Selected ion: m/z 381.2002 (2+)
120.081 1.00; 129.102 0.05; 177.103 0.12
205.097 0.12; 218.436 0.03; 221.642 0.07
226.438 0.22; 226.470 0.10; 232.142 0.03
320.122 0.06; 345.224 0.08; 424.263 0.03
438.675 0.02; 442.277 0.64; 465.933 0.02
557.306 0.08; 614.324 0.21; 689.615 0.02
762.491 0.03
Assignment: FGDPLGR, near certain
Elemental formula: C34H52N10O10
Precursor mass error: -1.2 ppm
Intensity explained: 82%
Backbone bonds with an ion: 5 of 6
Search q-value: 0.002
Source protein: Laminin subunit gamma-1 (LAMC1, P11047)
Protein positions: 812-818
Taxon: Homo sapiens
Peptide ends: one end was not made by the enzyme
Peak annotations:
232.142 y2+ +GR
345.224 y3+ +L
442.277 y4+ +P
221.642 y4++
557.306 y5+ +D
614.324 y6+ +G
205.097 b2+ +FG
320.122 b3+ +D
177.103 a2+
120.081 immonium F

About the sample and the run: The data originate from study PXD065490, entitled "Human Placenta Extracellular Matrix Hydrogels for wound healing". Organism: Homo sapiens. Sample conditions: material: decellularized placental extracellular matrix. Proteolytic enzyme: trypsin. Measured on Orbitrap Exploris 480.